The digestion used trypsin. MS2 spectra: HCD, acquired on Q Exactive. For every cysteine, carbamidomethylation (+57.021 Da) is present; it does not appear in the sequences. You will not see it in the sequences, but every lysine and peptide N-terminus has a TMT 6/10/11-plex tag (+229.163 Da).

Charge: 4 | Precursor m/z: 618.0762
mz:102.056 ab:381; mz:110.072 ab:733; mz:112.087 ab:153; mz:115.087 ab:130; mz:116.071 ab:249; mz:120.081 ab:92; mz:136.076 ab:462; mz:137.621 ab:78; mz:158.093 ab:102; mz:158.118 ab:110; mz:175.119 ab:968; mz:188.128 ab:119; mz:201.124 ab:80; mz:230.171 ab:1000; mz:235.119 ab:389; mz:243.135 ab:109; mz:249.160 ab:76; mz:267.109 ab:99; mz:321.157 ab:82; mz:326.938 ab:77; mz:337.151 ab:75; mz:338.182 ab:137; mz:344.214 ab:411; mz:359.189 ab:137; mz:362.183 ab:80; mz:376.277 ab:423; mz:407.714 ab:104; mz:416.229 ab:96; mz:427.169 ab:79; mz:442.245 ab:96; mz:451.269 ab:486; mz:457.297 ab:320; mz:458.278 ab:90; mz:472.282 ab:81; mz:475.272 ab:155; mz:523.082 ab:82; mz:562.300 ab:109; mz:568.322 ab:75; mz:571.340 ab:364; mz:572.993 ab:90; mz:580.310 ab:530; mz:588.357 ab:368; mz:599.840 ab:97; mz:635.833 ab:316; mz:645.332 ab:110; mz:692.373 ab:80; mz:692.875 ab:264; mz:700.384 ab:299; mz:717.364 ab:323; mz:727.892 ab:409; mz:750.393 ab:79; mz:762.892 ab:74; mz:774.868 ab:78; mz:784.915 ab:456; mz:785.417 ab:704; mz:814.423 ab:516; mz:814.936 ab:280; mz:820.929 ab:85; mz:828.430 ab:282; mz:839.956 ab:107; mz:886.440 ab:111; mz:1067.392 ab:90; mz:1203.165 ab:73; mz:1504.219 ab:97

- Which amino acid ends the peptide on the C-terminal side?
  Arginine, R.

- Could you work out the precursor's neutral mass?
  It is 2468.276 Da, since (m/z − 1.00728) × 4 gives that value.

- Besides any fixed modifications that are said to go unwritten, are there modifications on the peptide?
  Yes, it has deamidation on Q5.

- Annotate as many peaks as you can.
  175.119 y1, 338.182 y2, 451.269 y3, 580.310 y4, 717.364 y5, 359.189 y5++, 814.423 y6, 407.714 y6++, 820.929 y14++, 344.214 b1, 457.297 b2, 571.340 b3, 700.384 b4, 886.440 b6, 635.833 b9++, 692.373 b10++, 727.892 b11++, 784.915 b12++, 828.430 b13++, 158.093 y1-NH3, 321.157 y2-NH3, 562.300 y4-H2O, 235.119 PH internal, 243.135 EL internal, 267.109 HE internal, 442.245 GLRD internal, 102.056 imm E, 110.072 imm H, 112.087 imm R-NH3, 136.076 imm Y, 230.171 whole tag, 785.417 b12++ isotope

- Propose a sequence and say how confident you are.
  NLNEQ[Deamidated]GLRDIANSPHELYR 98%

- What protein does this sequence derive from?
  Collagen alpha-2(VI) chain (Col6a2, Q02788), residues 210 to 228.

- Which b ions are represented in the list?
  b1, b2, b3, b4, b6, b9, b10, b11, b12 and b13.

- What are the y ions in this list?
  y1, y2, y3, y4, y5, y6 and y14.